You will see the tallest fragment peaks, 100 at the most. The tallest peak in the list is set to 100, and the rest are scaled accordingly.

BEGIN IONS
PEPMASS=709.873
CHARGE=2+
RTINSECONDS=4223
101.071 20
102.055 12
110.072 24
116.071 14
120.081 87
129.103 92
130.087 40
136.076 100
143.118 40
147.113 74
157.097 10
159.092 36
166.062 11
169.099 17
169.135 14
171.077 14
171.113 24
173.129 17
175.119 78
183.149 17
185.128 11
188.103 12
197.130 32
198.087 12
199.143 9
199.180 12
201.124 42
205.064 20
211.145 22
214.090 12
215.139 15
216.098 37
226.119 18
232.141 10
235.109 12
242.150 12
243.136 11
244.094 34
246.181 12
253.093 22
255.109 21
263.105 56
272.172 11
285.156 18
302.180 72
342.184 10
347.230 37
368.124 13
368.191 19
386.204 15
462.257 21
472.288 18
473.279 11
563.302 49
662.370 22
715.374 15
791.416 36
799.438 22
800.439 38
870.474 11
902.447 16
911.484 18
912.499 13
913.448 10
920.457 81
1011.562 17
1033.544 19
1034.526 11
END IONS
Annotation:
m/z 147.113: y_1 +K
m/z 347.230: y_3 +SL
m/z 462.257: y_4 +D
m/z 563.302: y_5 +T
m/z 662.370: y_6 +V
m/z 791.416: y_7 +E
m/z 920.457: y_8 +E
m/z 1033.544: y_9 +L
m/z 171.113: b_2 +LG
m/z 285.156: b_3 +N
m/z 386.204: b_4 +T
m/z 129.103: y_1-H2O
m/z 130.087: y_1-NH3
m/z 902.447: y_8-H2O
m/z 368.191: b_4-H2O
m/z 143.118: a_2
m/z 102.055: imm E
Putative peptide: LGNTLEEVTDSLK (high, 99%)
Mods: none
Chemical formula: C60H103N15O24
Calculated monoisotopic mass: 1417.7300 Da
Explained intensity: 34%
Backbone bonds with an ion: 10 of 12
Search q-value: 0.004
From protein: Nodulation protein E (PTTT1_LOCUS35120, A0A8J9SRF5)
Residues: 23-35
Protein's organism: Phaeodactylum tricornutum
Measured neutral mass: 1417.731 Da
Termini: one end was not made by the enzyme

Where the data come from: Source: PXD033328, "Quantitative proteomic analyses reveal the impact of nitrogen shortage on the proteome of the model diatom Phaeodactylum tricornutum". Species of origin: Phaeodactylum tricornutum. Digestion of the proteins employed trypsin. Setup: Q Exactive HF, HCD.